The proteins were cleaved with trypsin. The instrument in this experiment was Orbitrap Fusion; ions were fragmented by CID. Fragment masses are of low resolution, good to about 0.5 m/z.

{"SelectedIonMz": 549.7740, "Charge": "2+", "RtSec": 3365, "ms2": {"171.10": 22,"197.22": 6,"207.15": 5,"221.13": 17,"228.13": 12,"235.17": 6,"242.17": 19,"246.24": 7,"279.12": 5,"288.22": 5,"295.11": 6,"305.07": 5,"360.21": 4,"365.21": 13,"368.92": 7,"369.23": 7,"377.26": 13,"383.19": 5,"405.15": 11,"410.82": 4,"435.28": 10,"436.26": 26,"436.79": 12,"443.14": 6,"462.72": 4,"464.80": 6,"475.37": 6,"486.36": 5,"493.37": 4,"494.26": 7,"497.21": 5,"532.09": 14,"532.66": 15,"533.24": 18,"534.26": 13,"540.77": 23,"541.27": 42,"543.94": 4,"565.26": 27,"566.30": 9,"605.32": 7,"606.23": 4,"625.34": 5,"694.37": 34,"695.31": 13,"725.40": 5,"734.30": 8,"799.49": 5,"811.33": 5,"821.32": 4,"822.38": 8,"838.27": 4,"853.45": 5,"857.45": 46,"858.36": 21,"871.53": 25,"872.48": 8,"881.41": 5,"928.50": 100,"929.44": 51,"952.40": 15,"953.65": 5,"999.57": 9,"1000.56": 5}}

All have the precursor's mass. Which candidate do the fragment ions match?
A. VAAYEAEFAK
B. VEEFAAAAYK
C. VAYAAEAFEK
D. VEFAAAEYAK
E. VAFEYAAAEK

VAAYEAEFAK, candidate A.

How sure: 0.99
Ion assignments:
* 171.10 = b2
* 242.17 = b3
* 365.21 = y3
* 377.26 = a4
* 405.15 = b4
* 464.80 = y8²⁺
* 494.26 = y4
* 534.26 = b5
* 540.77 = precursor-H2O²⁺
* 565.26 = y5
* 566.30 = y5 isotope
* 605.32 = b6
* 694.37 = y6
* 695.31 = y6 isotope
* 734.30 = b7
* 853.45 = a8
* 857.45 = y7
* 858.36 = y7 isotope
* 881.41 = b8
* 928.50 = y8
* 929.44 = y8 isotope
* 952.40 = b9
* 999.57 = y9
* 1000.56 = y9 isotope